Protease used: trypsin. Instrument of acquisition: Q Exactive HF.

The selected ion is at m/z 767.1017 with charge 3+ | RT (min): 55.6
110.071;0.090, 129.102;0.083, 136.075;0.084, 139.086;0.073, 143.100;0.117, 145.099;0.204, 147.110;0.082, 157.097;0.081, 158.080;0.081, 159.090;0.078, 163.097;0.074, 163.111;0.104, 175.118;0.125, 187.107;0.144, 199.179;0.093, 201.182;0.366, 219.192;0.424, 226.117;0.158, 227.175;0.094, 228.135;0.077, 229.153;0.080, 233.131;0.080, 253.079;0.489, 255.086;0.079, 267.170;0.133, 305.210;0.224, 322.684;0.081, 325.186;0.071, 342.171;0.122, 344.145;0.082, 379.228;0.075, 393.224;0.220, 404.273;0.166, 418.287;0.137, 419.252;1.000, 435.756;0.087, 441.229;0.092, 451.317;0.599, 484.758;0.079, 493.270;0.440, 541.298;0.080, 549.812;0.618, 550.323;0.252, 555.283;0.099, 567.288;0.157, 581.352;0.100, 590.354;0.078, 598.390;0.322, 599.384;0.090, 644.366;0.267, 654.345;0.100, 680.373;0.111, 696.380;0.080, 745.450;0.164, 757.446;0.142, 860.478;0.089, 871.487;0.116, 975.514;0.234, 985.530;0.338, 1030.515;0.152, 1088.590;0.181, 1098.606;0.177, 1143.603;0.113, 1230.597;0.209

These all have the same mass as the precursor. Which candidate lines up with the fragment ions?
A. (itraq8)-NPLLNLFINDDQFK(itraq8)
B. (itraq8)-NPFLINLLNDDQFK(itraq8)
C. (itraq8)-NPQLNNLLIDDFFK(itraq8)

(itraq8)-NPQLNNLLIDDFFK(itraq8), candidate C. Looking at matched b and y ions, we get 3 for A, 3 for B and 12 for C.

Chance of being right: 0.99
Matched peaks:
  451.317 y1+
  598.390 y2+
  745.450 y3+
  860.478 y4+
  975.514 y5+
  1088.590 y6+
  419.252 b1+
  644.366 b3+
  757.446 b4+
  871.487 b5+
  985.530 b6+
  1098.606 b7+
  581.352 y2-NH3+
  344.145 int(IDD)
  567.288 int(PQLNN)
  680.373 int(PQLNNL)
  305.210 cleaved tag